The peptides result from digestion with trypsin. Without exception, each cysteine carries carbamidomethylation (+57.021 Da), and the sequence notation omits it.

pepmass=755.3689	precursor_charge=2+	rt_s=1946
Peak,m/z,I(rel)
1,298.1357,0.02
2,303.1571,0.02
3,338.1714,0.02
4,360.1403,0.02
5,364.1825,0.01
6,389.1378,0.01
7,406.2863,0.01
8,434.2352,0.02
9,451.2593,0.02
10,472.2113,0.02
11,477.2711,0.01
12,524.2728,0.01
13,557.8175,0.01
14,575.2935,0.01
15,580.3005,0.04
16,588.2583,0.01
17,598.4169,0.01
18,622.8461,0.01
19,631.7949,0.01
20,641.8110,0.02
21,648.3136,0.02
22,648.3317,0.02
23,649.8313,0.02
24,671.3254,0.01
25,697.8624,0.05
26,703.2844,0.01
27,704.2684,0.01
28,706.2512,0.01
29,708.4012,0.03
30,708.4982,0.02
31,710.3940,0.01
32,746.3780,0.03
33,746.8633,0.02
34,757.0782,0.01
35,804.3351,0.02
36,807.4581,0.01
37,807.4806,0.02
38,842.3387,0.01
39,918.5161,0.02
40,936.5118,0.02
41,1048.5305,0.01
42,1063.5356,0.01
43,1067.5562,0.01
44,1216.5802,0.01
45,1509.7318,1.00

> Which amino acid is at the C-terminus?
It is arginine (R).

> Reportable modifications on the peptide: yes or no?
No modification to report.

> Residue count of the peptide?
The peptide has 12 residues.

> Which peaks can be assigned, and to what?
298.1357 b3-H2O, 434.2352 y3-NH3, 451.2593 y3, 524.2728 y8-H2O 2+, 580.3005 y4, 648.3317 y10 2+, 697.8624 y11 2+, 703.2844 b6, 708.4012 y5, 746.3780 precursor-H2O 2+, 746.8633 precursor-NH3 2+, 807.4806 y6, 918.5161 y7-H2O, 936.5118 y7, 1048.5305 y8-NH3, 1509.7318 precursor

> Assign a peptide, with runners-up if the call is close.
  DVTEEEVKEIYR, confident, 99%